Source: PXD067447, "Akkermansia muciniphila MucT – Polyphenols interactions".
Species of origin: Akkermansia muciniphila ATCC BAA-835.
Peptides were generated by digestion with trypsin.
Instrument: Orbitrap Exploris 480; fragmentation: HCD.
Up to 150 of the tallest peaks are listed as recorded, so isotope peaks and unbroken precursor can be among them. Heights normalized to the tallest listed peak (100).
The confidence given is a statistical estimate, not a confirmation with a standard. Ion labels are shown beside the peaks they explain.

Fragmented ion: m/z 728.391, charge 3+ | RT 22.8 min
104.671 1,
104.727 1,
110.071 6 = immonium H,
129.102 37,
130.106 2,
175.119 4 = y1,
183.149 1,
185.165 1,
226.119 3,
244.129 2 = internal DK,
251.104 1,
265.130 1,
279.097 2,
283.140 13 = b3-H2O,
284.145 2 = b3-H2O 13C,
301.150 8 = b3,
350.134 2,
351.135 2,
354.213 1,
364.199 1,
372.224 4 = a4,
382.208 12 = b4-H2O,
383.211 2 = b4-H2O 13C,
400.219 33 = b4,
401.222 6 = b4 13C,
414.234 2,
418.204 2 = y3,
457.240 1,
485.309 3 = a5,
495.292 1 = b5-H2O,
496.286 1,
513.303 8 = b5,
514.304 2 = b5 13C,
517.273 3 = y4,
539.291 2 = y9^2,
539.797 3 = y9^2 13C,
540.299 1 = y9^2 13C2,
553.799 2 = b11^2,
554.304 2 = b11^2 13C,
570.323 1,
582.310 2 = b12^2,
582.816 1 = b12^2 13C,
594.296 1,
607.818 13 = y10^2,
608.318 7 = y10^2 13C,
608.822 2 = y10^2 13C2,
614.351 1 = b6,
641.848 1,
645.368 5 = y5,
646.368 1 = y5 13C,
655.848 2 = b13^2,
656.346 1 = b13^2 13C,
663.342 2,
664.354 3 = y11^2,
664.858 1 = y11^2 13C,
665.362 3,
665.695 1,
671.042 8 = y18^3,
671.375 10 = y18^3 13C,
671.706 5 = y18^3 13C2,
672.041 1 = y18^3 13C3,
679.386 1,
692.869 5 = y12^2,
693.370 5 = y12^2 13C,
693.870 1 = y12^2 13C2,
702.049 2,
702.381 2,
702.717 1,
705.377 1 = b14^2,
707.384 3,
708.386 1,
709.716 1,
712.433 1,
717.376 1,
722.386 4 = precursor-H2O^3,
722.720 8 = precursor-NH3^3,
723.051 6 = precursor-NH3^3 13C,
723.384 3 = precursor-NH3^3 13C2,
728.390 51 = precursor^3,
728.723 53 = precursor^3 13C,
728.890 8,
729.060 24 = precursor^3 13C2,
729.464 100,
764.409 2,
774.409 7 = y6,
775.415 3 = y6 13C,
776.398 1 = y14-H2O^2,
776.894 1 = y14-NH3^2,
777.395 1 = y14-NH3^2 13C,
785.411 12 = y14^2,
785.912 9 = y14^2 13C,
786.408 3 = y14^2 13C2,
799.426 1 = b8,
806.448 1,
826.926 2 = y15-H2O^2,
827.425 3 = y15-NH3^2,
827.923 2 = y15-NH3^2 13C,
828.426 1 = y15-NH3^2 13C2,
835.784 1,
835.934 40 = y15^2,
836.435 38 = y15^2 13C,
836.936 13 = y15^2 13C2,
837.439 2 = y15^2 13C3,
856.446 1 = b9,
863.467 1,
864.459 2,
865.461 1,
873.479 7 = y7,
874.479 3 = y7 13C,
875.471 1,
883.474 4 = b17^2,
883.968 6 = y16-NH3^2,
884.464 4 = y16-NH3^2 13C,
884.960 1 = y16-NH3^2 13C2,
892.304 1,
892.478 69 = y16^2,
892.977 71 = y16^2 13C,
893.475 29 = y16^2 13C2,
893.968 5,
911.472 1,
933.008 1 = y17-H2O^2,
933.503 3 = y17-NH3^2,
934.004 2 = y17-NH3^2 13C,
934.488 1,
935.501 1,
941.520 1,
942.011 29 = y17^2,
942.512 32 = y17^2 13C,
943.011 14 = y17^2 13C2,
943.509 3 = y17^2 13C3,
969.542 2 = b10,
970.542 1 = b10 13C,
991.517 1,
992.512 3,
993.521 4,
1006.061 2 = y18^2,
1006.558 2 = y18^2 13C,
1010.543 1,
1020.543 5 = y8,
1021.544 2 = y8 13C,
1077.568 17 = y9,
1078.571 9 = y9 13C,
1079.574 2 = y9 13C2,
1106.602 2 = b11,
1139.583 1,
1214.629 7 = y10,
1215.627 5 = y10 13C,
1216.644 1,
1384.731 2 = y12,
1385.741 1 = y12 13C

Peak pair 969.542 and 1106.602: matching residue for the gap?
Between the peaks lies a gap of 137.060, matching histidine (H), for which the residue mass is 137.059.

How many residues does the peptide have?
20 residues.

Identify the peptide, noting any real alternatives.
GDKVITNAGLHGFVEKVNER
Certainty: 99%